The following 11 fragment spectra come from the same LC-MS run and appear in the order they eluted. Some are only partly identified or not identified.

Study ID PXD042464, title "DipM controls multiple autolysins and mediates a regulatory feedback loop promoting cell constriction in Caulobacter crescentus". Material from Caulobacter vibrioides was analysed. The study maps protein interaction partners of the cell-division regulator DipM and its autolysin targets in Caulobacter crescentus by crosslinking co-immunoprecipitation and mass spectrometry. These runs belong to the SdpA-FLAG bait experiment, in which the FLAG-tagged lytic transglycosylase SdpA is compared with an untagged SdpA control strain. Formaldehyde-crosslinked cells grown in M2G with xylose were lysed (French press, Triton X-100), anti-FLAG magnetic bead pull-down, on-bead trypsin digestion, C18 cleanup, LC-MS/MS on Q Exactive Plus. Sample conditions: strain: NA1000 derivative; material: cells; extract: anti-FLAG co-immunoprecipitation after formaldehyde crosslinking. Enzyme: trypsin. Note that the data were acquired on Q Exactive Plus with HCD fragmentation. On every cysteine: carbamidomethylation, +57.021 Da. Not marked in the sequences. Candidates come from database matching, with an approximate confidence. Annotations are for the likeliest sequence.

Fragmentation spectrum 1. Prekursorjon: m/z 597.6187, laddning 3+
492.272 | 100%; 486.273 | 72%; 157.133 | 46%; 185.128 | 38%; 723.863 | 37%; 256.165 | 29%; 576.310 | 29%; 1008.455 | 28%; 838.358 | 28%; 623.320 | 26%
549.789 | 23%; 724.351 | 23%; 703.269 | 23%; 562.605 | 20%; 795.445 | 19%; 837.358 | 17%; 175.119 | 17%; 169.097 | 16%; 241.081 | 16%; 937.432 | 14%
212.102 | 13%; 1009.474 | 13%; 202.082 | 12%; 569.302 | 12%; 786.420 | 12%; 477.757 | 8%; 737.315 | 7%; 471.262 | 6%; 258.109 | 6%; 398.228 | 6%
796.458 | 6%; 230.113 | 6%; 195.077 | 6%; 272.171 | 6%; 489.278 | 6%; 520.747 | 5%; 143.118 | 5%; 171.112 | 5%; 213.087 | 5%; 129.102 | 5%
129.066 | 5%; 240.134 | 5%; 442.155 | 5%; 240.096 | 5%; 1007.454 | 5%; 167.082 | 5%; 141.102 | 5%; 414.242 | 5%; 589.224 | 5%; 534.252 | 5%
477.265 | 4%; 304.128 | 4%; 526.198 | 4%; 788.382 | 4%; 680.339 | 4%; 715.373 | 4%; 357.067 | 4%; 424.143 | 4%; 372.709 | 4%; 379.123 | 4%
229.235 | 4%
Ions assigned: nothing assigned
First choice: no reliable match

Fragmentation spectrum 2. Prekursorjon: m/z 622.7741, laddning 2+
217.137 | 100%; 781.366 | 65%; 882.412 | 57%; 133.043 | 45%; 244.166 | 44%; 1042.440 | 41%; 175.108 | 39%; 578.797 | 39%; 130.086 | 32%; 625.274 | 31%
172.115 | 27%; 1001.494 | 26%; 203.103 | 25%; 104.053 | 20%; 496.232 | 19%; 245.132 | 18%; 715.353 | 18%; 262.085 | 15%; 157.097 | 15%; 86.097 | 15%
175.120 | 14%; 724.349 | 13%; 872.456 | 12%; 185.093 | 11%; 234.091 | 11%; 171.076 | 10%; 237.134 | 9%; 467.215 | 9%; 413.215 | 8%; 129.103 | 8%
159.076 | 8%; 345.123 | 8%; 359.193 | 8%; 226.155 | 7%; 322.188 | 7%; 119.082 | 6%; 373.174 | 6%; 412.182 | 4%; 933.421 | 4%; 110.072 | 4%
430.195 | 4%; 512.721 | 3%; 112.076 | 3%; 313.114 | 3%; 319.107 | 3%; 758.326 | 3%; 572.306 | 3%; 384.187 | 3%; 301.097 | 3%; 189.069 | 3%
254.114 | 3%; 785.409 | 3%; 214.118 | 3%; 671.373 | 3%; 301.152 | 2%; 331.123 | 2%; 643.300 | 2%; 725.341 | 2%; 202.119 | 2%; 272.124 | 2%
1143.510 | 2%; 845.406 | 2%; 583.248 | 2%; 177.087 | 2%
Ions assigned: nothing assigned
First choice: unidentified

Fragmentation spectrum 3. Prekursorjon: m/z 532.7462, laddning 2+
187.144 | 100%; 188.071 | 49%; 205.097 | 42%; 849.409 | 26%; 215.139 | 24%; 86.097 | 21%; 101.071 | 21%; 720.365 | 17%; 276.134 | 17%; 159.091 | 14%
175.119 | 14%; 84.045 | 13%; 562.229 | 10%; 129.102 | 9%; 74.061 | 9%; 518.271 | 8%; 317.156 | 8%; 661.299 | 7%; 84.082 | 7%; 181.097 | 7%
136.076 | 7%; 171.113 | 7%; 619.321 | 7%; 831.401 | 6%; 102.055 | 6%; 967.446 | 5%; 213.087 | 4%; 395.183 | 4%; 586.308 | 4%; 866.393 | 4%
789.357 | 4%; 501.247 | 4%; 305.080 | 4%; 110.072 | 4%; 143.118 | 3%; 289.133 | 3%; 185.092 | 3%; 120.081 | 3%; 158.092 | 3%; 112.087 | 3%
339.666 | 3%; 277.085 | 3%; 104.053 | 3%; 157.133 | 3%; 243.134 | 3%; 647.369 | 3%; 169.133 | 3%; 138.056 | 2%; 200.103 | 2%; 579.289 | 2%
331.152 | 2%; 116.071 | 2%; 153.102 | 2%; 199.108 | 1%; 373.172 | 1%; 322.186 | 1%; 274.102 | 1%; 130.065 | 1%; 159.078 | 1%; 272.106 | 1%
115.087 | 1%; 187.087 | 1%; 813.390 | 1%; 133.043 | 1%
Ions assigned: nothing assigned
First choice: unassigned

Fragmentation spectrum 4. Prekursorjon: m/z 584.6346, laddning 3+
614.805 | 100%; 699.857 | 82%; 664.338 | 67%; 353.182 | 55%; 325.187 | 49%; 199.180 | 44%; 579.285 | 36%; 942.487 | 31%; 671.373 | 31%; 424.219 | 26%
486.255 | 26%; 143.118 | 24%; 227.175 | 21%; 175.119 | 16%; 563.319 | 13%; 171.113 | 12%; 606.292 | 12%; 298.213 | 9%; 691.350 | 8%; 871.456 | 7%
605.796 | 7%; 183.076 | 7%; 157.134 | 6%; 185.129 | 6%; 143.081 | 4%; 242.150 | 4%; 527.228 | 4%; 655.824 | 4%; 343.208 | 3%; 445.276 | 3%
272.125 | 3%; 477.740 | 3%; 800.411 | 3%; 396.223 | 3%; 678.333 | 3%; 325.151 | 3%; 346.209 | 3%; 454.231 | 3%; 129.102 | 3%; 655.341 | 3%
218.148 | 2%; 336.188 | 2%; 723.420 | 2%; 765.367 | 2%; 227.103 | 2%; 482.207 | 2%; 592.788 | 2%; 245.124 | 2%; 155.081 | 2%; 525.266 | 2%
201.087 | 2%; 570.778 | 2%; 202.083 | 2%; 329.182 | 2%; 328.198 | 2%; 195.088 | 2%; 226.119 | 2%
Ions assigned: nothing assigned
First choice: unknown

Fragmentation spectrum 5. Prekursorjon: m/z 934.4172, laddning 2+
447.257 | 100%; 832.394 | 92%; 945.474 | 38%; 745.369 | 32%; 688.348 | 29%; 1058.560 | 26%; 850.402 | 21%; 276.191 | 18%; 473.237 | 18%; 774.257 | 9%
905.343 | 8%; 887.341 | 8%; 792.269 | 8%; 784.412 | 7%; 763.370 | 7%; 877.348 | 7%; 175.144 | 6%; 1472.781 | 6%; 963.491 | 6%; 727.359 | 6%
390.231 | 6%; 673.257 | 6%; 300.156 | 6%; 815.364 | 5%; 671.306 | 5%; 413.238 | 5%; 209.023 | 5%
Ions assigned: nothing assigned
First choice: unidentified

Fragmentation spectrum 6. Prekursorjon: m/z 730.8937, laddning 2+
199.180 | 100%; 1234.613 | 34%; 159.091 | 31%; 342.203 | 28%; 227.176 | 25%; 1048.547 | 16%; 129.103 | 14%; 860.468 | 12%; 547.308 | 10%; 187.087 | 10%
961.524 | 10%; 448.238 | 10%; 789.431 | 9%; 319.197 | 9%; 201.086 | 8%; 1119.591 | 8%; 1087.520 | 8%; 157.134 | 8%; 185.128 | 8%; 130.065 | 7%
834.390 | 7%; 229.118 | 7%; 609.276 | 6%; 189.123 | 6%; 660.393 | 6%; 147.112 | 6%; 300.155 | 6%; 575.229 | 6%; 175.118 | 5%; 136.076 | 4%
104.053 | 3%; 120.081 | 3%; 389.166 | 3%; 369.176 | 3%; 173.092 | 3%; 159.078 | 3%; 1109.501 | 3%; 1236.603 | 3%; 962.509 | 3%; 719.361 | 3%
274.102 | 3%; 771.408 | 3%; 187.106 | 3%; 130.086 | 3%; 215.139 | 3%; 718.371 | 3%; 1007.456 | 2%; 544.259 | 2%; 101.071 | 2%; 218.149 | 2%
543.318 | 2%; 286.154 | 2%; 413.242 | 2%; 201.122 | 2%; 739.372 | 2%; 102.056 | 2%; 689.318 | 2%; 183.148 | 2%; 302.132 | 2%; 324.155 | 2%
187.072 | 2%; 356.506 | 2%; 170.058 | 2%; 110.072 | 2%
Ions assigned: nothing assigned
First choice: unknown

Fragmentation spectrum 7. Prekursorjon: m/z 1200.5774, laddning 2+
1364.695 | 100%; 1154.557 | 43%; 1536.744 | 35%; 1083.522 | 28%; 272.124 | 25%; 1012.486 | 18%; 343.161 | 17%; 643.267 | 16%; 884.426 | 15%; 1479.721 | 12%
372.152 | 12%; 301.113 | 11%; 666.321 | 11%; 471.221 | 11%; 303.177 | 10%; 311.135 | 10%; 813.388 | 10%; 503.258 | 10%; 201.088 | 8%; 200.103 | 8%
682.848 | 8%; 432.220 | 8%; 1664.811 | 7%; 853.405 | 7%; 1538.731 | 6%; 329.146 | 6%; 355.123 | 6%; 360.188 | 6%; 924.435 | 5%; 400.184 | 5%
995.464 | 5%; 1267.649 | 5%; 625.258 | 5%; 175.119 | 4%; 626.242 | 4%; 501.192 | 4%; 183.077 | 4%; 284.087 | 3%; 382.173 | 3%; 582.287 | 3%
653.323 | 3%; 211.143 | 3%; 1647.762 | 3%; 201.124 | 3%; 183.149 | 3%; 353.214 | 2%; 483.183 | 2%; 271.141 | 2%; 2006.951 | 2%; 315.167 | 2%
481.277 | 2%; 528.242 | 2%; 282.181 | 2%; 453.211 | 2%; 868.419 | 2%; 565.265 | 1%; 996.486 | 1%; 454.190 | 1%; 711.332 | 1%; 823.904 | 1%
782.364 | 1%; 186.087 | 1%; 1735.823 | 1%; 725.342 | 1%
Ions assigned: nothing assigned
First choice: no confident match

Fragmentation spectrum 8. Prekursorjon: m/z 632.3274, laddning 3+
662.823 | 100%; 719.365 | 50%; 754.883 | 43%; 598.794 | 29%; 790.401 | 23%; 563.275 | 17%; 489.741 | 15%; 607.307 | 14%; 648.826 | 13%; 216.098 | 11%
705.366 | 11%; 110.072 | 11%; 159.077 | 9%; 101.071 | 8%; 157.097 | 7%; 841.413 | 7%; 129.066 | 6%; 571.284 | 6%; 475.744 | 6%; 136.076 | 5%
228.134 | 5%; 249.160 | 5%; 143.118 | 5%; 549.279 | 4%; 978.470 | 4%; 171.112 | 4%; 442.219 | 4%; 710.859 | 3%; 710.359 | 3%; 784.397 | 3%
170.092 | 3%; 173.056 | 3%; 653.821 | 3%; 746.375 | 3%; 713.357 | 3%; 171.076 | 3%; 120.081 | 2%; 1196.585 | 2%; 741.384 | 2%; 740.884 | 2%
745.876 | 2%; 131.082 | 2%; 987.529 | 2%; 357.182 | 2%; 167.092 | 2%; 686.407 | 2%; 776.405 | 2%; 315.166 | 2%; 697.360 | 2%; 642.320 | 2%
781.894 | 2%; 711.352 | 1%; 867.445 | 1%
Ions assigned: nothing assigned
First choice: unknown

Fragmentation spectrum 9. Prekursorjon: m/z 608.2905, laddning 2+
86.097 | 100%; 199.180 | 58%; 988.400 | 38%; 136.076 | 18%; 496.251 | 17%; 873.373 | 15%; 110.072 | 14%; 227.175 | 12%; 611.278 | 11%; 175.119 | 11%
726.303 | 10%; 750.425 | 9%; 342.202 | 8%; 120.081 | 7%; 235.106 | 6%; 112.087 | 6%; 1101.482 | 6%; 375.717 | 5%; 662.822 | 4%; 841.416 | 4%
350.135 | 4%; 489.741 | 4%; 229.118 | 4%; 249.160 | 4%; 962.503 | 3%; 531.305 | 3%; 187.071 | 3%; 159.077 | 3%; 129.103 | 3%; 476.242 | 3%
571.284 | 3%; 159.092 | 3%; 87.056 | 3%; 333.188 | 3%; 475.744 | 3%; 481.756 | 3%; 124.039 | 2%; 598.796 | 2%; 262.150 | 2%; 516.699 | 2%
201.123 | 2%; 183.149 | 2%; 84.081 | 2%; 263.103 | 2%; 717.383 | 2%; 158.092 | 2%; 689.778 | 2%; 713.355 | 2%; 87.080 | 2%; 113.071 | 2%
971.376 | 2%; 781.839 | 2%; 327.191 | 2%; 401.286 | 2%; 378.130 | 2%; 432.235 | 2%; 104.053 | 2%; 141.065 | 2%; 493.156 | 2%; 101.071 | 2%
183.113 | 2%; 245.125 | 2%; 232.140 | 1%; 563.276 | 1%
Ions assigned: nothing assigned
First choice: no reliable match
Several fragments fit a peptide of similar m/z: LLDFDDYASR [z=2] - y1 175.119, b2 227.175, y2 262.150, y3 333.188, b3 342.202, y4 496.251, y5 611.278, y6 726.303, y7 873.373, y8 988.400, y9 1101.482

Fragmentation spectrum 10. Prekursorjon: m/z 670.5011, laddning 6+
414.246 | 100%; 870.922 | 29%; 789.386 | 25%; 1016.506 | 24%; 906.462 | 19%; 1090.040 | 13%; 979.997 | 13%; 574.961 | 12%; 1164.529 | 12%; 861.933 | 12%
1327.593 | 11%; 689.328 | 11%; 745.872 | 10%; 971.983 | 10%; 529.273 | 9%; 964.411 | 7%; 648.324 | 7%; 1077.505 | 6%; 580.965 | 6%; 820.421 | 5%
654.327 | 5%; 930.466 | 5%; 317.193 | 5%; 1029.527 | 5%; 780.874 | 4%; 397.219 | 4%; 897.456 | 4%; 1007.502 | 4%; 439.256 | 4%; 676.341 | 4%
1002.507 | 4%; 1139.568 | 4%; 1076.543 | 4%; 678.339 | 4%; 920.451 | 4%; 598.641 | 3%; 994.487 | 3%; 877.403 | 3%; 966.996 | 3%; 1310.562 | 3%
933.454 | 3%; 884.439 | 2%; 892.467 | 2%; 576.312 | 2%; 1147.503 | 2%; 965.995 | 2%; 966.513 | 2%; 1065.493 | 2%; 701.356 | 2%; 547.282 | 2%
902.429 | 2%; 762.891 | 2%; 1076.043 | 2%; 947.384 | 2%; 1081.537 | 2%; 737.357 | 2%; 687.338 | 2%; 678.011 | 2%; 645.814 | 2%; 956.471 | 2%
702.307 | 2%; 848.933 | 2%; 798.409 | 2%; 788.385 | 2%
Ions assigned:
m/z 414.246: y4
m/z 870.922: y15^2
m/z 789.386: y14^2
m/z 1016.506: b19^2
m/z 1090.040: b20^2
m/z 689.328: y12^2
m/z 745.872: y13^2
m/z 971.983: b18-H2O^2
m/z 529.273: y5
m/z 654.327: b18^3
m/z 930.466: b17^2
m/z 317.193: y3
m/z 780.874: y14-NH3^2
m/z 397.219: y4-NH3
m/z 1007.502: b19-H2O^2
m/z 439.256: internal PLLD
m/z 676.341: y6
m/z 1139.568: b21^2
m/z 678.339: b19^3+i
m/z 920.451: y16^2
m/z 933.454: b8
m/z 576.312: internal PLLDH
m/z 737.357: y13-NH3^2
m/z 678.011: b19^3
m/z 645.814: y11^2
First choice: GYPLLDHHFTPRPGAAETAFVYSISRQESNFDPAAR (confidence 90%)
Chemical formula: C181H265N51O54
Calculated mass: 4016.9558 Da
Source protein: Soluble lytic murein transglycosylase SdpA (sdpA, A0A0H3C7P1)

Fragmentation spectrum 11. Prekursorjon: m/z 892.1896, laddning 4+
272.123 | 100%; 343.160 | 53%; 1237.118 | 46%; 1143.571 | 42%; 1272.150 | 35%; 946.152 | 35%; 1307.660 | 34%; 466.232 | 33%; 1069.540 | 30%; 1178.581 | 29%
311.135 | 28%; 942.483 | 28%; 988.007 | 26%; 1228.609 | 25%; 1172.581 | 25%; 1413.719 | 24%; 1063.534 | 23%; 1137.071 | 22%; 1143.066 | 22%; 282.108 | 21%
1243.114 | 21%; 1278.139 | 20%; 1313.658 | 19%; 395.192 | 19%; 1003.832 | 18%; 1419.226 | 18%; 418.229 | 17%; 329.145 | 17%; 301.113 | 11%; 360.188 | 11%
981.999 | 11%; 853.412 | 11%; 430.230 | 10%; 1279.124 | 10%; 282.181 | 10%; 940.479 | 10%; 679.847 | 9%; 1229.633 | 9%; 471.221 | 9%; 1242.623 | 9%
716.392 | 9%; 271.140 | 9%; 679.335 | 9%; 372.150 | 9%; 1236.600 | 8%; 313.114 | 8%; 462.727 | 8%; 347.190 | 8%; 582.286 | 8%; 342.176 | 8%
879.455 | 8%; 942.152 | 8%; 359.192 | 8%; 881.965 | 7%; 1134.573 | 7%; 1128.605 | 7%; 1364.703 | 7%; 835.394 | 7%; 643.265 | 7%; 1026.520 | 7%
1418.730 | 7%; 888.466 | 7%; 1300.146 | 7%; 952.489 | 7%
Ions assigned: nothing assigned
First choice: unassigned